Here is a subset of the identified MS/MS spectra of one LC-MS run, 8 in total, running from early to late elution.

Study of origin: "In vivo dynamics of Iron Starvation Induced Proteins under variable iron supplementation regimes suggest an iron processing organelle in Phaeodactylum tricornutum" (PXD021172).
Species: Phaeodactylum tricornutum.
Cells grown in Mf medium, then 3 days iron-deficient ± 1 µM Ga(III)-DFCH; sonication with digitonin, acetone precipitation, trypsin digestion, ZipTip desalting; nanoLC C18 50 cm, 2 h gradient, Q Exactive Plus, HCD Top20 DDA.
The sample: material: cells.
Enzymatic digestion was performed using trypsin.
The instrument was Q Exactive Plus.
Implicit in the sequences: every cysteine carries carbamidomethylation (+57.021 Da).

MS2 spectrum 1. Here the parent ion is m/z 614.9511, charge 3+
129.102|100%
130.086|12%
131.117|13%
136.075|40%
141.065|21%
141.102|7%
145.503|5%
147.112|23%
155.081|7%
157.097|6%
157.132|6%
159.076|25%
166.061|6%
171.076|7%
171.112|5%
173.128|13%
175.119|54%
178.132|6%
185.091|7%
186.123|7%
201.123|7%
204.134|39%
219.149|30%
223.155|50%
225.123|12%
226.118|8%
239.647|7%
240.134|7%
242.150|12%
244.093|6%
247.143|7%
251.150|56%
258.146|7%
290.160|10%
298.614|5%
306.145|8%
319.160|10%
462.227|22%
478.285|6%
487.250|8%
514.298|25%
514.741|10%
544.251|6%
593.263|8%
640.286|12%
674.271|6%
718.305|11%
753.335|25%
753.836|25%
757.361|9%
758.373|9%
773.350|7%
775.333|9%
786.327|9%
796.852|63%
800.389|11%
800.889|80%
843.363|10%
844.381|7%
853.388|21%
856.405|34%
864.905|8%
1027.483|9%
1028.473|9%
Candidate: HLMEDGLGGDPFASPDGK - good, 90%
From protein: Iron starvation induced protein (ISIP1, B7GA90)
Assigned peaks: 129.102 y1-H2O; 130.086 y1-NH3; 147.112 y1; 186.123 y2-H2O; 204.134 y2; 223.155 a2; 251.150 b2; 306.145 internal-FAS; 319.160 y3; 753.836 b15-H2O²⁺; 796.852 y16²⁺; 800.389 y8-H2O; 844.381 y17-H2O²⁺; 853.388 b8

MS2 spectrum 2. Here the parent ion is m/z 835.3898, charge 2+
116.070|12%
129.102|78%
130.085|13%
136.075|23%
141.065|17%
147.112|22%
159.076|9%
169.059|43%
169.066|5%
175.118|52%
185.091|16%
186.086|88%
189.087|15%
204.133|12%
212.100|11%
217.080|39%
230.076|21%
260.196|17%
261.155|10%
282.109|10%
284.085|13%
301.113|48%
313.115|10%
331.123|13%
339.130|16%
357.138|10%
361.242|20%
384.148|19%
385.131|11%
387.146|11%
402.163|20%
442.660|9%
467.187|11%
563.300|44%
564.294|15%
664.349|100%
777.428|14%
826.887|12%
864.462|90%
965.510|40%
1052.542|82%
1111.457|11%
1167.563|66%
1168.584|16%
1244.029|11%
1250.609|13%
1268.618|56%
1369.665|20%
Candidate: ANDTTDSTSITSDTIK - firm, 99%
From protein: Translation initiation factor beta propellor-like domain-containing protein (PHATRDRAFT_48306, B7G6P3)
Assigned peaks: 129.102 y1-H2O; 130.085 y1-NH3; 147.112 y1; 169.059 b2-NH3; 186.086 b2; 189.087 internal-ST; 217.080 internal-DT; 230.076 internal-ND; 260.196 y2; 284.085 b3-NH3; 301.113 b3; 313.115 internal-NDT-H2O; 331.123 internal-NDT; 361.242 y3; 384.148 b4-H2O; 385.131 b4-NH3; 402.163 b4; 563.300 y5; 664.349 y6; 777.428 y7; 864.462 y8; 965.510 y9; 1052.542 y10; 1167.563 y11; 1250.609 y12-H2O; 1268.618 y12; 1369.665 y13

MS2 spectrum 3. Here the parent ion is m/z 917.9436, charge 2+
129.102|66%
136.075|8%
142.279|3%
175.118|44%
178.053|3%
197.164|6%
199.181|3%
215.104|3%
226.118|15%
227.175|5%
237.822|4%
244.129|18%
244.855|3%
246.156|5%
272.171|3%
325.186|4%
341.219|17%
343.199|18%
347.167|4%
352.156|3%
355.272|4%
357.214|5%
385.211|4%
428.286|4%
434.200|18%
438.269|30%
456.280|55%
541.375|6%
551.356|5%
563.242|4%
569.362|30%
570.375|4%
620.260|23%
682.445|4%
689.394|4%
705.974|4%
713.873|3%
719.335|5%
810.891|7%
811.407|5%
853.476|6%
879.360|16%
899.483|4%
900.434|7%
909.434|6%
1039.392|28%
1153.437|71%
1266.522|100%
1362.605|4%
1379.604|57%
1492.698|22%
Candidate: VDKLILNCCVGESGDR - firm, 99%
From protein: 50S ribosomal protein L5, chloroplastic (PTTT1_LOCUS32533, A0A8J9SAR4)
Assigned peaks: 175.118 y1; 199.181 internal-LI-CO; 215.104 b2; 227.175 internal-LI; 244.129 internal-DK; 325.186 b3-H2O; 341.219 internal-ILN; 343.199 b3; 347.167 y3; 355.272 internal-KLI; 357.214 internal-DKL; 428.286 a4; 434.200 y4; 438.269 b4-H2O; 456.280 b4; 541.375 a5; 551.356 b5-H2O; 563.242 y5; 569.362 b5; 620.260 y6; 682.445 b6; 719.335 y7; 810.891 y14²⁺; 879.360 y8; 909.434 prec-NH3²⁺; 1039.392 y9; 1153.437 y10; 1266.522 y11; 1379.604 y12; 1492.698 y13

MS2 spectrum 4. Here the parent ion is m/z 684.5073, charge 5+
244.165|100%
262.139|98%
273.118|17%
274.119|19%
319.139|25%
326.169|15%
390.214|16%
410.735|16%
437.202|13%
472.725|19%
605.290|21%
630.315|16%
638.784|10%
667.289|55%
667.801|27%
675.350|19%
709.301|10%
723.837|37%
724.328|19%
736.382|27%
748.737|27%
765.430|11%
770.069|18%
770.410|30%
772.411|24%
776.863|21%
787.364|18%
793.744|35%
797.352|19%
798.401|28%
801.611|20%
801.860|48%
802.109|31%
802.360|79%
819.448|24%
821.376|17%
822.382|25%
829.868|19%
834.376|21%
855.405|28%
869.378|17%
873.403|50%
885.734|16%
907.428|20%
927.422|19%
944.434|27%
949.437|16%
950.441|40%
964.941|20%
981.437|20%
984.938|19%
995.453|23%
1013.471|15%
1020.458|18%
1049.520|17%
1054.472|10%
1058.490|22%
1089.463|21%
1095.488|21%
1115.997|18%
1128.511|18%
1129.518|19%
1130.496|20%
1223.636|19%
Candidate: SQGYTNNHSSLDWDWNRVEGGAAAGDRPDDK - good, 90%
From protein: Casein kinase I (PTTT1_LOCUS18465, A0A8J9X3Z2)
Assigned peaks: 262.139 y2; 273.118 b3; 437.202 y8²⁺; 472.725 y9²⁺; 605.290 y17³⁺; 630.315 y5; 802.360 y7; 855.405 y8-H2O; 873.403 y8; 907.428 y17²⁺; 927.422 y9-NH3; 944.434 y9; 964.941 y18²⁺; 1054.472 y11-H2O; 1129.518 y12

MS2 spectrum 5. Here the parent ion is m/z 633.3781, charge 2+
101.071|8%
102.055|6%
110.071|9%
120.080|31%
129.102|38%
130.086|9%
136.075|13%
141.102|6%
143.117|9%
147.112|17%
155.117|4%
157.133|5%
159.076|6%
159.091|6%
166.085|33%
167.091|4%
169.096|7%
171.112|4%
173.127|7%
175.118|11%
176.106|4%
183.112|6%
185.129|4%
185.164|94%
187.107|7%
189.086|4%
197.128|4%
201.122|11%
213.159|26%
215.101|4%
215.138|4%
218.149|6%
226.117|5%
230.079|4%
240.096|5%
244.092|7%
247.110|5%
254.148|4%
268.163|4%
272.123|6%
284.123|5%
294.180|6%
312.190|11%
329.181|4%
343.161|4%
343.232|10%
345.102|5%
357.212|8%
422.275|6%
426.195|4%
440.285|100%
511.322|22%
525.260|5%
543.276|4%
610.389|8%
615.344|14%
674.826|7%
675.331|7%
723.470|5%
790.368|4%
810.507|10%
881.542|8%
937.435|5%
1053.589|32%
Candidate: LVGDASLVAPPVK - firm, 99%
From protein: isoleucine--tRNA ligase (PTTT1_LOCUS362, A0A8J9WZV3)
Assigned peaks: 129.102 y1-H2O; 130.086 y1-NH3; 141.102 internal-AP-CO; 143.117 internal-VA-CO; 147.112 y1; 159.076 internal-AS; 169.096 internal-AP; 171.112 internal-VA; 173.127 internal-SL-CO; 183.112 internal-SL-H2O; 185.164 a2; 197.128 internal-PV; 201.122 internal-SL; 213.159 b2; 244.092 internal-GDA; 268.163 internal-VAP; 272.123 internal-VGD; 294.180 internal-PPV; 343.161 internal-VGDA; 343.232 y3; 422.275 y4-H2O; 440.285 y4; 511.322 y5; 525.260 b6-H2O; 543.276 b6; 610.389 y6; 723.470 y7; 810.507 y8; 881.542 y9; 1053.589 y11

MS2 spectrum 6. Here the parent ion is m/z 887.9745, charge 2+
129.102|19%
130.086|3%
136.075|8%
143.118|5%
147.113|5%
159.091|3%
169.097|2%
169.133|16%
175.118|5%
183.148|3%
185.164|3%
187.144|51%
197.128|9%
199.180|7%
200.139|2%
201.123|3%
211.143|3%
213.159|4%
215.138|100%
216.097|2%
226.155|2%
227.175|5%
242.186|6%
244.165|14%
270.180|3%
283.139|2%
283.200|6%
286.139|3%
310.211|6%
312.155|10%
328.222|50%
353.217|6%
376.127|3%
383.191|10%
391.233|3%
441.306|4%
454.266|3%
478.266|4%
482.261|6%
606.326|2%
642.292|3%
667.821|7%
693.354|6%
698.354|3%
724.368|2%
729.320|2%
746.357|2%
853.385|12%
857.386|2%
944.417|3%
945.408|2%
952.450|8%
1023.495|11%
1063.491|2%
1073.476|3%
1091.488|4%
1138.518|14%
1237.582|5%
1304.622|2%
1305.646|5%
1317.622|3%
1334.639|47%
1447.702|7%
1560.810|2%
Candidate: TIILPVDAVCSQSFPK - firm, 99%
From protein: Phosphoglycerate kinase (PTTT1_LOCUS21198, A0A8J9S5R0)
Assigned peaks: 129.102 y1-H2O; 130.086 y1-NH3; 147.113 y1; 183.148 internal-LP-CO; 187.144 a2; 197.128 b2-H2O; 199.180 internal-II-CO; 211.143 internal-LP; 215.138 b2; 216.097 internal-SQ; 226.155 y2-H2O; 227.175 internal-II; 244.165 y2; 286.139 internal-VDA; 310.211 b3-H2O; 312.155 internal-PVD; 328.222 b3; 376.127 internal-CSQ; 383.191 internal-PVDA; 391.233 y3; 441.306 b4; 478.266 y4; 482.261 internal-PVDAV; 606.326 y5; 642.292 internal-PVDAVC; 667.821 y12²⁺; 693.354 y6; 724.368 y13²⁺; 853.385 y7; 952.450 y8; 1023.495 y9; 1138.518 y10; 1237.582 y11; 1317.622 y12-NH3; 1334.639 y12; 1560.810 y14

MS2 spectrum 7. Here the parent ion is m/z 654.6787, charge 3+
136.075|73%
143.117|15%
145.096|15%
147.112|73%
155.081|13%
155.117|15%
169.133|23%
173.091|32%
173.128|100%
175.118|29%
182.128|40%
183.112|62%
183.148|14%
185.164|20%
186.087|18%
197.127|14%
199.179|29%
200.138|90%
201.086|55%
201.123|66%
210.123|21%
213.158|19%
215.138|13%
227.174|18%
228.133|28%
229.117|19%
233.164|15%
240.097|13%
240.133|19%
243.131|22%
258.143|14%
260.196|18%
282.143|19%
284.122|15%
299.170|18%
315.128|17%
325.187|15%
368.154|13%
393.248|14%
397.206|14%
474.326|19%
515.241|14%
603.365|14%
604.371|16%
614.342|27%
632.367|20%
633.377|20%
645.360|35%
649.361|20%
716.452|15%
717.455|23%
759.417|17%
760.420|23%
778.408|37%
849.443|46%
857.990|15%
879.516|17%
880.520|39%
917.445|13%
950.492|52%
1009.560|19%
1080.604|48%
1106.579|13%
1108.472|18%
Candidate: SLGQEVLEGVTAEQQFVK - firm, 99%
From protein: Signal recognition particle SRP54 helical bundle domain-containing protein (PTTT1_LOCUS37616, A0A8J9X633)
Assigned peaks: 147.112 y1; 173.128 a2; 183.112 b2-H2O; 197.127 y3²⁺; 201.123 b2; 240.133 b3-H2O; 258.143 b3; 315.128 internal-GQE; 325.187 y5²⁺; 393.248 y3; 515.241 b5; 649.361 y5; 778.408 y6; 849.443 y7; 950.492 y8; 1106.579 y10
Apparently also in the isolation window: QVAEYLETLLK/2 at m/z 653.87, with 228.133 b2; 260.196 y2; 299.170 b3; 474.326 y4; 603.365 y5; 716.452 y6; 879.516 y7

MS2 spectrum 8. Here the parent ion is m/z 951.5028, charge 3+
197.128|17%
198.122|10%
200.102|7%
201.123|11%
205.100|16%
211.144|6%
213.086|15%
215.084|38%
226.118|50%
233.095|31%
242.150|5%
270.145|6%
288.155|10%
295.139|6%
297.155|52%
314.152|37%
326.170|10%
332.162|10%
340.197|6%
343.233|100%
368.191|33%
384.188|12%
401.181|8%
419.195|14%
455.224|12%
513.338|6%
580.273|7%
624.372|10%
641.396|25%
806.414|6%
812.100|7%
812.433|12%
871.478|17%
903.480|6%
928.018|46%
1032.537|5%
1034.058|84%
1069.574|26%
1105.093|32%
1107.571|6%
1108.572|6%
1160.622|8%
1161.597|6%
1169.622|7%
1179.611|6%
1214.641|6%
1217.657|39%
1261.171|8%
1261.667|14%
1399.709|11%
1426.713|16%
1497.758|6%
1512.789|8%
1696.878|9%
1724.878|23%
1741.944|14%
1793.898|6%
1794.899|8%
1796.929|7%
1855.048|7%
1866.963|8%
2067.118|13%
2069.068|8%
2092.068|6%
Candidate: MTVSPQAAPDLPETIRIEFDQGLPVK - firm, 99%
From protein: Argininosuccinate synthase (PTTT1_LOCUS7083, A0A8J9SPG7)
Assigned peaks: 197.128 internal-PV; 198.122 internal-PQ-CO; 200.102 internal-QA; 201.123 internal-TV; 205.100 a2; 211.144 internal-LP; 213.086 internal-PD; 215.084 b2-H2O; 226.118 internal-PQ; 233.095 b2; 270.145 internal-TVS-H2O; 288.155 internal-TVS; 297.155 internal-PQA; 314.152 b3-H2O; 326.170 internal-PDL; 332.162 b3; 343.233 y3; 368.191 internal-PQAA; 384.188 internal-SPQA; 401.181 b4-H2O; 419.195 b4; 513.338 y5; 580.273 internal-PQAAPD; 624.372 y6-NH3; 641.396 y6; 871.478 y15²⁺; 903.480 y8; 928.018 y16²⁺; 1032.537 y9; 1034.058 y18²⁺; 1069.574 y19²⁺; 1105.093 y20²⁺; 1160.622 y21-NH3²⁺; 1217.657 y22²⁺; 1261.171 y23²⁺; 1261.667 y23²⁺ 13C; 1741.944 y15; 1855.048 y16; 2067.118 y18